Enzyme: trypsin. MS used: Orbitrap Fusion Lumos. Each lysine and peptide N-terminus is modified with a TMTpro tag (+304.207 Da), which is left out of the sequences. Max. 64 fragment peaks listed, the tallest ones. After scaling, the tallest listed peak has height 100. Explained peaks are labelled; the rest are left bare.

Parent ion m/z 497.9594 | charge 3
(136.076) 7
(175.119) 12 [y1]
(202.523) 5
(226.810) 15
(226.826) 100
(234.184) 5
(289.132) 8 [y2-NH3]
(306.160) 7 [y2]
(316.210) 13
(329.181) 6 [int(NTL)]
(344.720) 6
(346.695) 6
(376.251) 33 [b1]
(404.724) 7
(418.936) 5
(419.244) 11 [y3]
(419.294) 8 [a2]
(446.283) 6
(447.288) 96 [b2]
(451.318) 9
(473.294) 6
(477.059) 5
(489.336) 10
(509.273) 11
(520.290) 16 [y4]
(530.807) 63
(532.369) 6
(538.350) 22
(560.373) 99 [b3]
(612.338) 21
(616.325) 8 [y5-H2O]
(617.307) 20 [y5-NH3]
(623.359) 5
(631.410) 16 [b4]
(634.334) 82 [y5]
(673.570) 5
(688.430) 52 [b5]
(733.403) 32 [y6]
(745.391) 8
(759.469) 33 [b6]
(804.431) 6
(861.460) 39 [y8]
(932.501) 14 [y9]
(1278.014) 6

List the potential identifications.
AALAGAVNTLMR (confidence 99%)